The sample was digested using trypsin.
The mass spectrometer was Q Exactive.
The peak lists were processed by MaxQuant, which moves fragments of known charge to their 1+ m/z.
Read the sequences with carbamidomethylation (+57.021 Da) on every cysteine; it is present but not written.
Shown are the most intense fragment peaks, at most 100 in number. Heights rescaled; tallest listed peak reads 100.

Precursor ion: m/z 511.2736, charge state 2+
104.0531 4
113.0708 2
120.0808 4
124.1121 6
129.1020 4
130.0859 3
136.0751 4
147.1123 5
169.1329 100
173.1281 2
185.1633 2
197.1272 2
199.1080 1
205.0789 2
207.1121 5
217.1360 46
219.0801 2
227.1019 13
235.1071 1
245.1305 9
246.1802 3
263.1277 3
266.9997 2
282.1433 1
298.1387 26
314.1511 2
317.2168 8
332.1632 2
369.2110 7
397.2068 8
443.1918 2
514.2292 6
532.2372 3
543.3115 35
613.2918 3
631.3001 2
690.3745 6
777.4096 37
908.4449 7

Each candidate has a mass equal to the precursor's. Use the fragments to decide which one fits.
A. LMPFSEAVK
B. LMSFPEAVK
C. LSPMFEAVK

LMSFPEAVK, listed as B. Per candidate, the matched b and y ions number 6 for A, 9 for B and 4 for C.

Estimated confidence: firm, 99%
Peak annotations:
imm(M)	104.0531
imm(F)	120.0808
y1-H2O+	129.1020
y1-NH3+	130.0859
y1+	147.1123
internal-PE-CO	199.1080
internal-SF-CO	207.1121
a2+	217.1360
internal-MS	219.0801
internal-PE	227.1019
internal-SF	235.1071
b2+	245.1305
y2+	246.1802
internal-PEA	298.1387
b3-H2O+	314.1511
y3+	317.2168
b3+	332.1632
internal-PEAV	397.2068
y5+	543.3115
y6+	690.3745
y7+	777.4096
y8+	908.4449